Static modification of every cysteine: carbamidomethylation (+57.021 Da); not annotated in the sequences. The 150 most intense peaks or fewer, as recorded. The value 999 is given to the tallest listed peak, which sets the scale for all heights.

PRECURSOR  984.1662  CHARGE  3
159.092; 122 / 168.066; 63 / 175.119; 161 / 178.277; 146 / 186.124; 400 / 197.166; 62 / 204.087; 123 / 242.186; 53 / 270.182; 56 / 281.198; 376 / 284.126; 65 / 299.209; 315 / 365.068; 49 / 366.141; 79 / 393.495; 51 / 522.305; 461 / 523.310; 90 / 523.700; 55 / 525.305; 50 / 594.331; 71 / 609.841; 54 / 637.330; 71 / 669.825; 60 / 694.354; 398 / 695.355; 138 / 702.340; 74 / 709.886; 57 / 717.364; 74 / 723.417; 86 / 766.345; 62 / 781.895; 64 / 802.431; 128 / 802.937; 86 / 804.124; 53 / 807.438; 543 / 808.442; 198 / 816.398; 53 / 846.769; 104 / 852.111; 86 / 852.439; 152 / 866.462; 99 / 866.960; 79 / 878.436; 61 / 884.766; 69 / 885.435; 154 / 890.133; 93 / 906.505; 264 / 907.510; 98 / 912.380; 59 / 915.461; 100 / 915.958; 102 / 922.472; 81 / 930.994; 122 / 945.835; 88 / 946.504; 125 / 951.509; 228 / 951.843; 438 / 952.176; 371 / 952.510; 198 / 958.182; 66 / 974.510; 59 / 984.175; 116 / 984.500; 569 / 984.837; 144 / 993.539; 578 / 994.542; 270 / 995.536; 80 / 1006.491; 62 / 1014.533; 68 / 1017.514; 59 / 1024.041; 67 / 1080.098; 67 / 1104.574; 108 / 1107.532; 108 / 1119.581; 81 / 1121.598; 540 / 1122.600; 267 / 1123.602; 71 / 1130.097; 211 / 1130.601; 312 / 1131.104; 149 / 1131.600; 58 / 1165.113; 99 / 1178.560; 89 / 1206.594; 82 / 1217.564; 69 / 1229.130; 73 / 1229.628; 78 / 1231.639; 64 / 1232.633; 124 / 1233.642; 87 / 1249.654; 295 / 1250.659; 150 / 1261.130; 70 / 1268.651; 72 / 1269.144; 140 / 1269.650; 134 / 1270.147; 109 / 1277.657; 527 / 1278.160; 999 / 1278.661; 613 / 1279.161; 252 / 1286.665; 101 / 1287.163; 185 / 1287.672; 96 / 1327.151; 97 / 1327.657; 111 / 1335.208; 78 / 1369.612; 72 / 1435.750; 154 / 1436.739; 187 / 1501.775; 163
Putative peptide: GKLPES[+79.9663]PKRAEEIWQQSVIGDYLAR
Certainty: high, 99%
Error: +0.6 ppm | Intensity explained: 68% | Bonds covered: 13 of 24 | Measured neutral mass: 2949.477 Da
Annotated peaks: 159.092 [immonium W], 175.119 [y1], 186.124 [b2], 242.186 [internal-KL], 270.182 [internal-VIG], 281.198 [b3-18], 299.209 [b3], 522.305 [y4], 523.310 [y4 M+1], 525.305 [b5], 594.331 [b6-98], 637.330 [y5], 694.354 [y6], 695.355 [y6 M+1], 802.431 [b14-98^2], 802.937 [b14-98^2 M+1], 807.438 [y7], 808.442 [y7 M+1], 866.462 [b15-98^2], 866.960 [b15-98^2 M+1], 884.766 [y22^3], 906.505 [y8], 907.510 [y8 M+1], 915.461 [b15^2], 915.958 [b15^2 M+1], 922.472 [y23^3], 951.509 [precursor-98^3], 951.843 [precursor-98^3 M+1], 952.176 [precursor-98^3 M+2], 952.510 [precursor-98^3 M+3], 984.175 [precursor^3], 993.539 [y9], 994.542 [y9 M+1], 995.536 [y9 M+2], 1104.574 [y10-17], 1121.598 [y10], 1122.600 [y10 M+1], 1123.602 [y10 M+2], 1130.097 [y19^2], 1130.601 [y19^2 M+1], 1131.104 [y19^2 M+2], 1131.600 [y19^2 M+3], 1206.594 [b21-17^2], 1229.130 [y21-98^2], 1229.628 [y21-98^2 M+1], 1231.639 [y11-18], 1232.633 [y11-17], 1233.642 [y11-17 M+1], 1249.654 [y11], 1250.659 [y11 M+1], 1277.657 [y22-98^2], 1278.160 [y22-98^2 M+1], 1278.661 [y22-98^2 M+2], 1279.161 [y22-98^2 M+3]

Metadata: Organisms in this study: Saccharomyces cerevisiae and Homo sapiens. Recorded for this sample: extract: phosphopeptides (Fe(III)-IMAC enrichment). Note that the instrument was Orbitrap Fusion Lumos.